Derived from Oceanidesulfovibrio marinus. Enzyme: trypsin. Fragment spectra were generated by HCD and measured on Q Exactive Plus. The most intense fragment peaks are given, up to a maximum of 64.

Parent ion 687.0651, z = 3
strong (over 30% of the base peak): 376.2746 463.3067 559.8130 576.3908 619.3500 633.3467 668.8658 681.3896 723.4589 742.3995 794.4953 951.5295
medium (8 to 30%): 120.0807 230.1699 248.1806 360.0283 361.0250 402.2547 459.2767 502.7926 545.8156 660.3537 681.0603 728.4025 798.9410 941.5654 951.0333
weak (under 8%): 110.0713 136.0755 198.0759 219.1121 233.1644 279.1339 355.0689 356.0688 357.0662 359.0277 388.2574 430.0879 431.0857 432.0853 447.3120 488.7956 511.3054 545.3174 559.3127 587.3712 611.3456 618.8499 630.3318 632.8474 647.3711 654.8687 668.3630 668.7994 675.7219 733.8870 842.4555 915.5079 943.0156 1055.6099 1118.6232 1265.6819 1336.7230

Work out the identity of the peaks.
{"y1": 376.2746, "y2": 463.3067, "y3": 576.3908, "y4": 723.4589, "y5": 794.4953, "y6": 941.5654, "y7": 1055.6099, "b3(2+)": 402.2547, "b4(2+)": 459.2767, "b5(2+)": 502.7926, "b6": 1118.6232, "b6(2+)": 559.8130, "b7": 1265.6819, "b7(2+)": 633.3467, "b8": 1336.7230, "b8(2+)": 668.8658, "b9(2+)": 742.3995, "b10(2+)": 798.9410, "b11(2+)": 842.4555, "b8-NH3(2+)": 660.3537, "b9-NH3(2+)": 733.8870, "p-H2O(3+)": 681.0603, "p-NH3(3+)": 681.3896, "internal-FA": 219.1121, "immonium F": 120.0807, "tag ion": 230.1699}

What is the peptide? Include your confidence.
(tmt)-K(tmt)SENSNFAFLSK(tmt)
Estimated confidence: 0.99

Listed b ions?
b3, b4, b5, b6, b7, b8, b9, b10 and b11.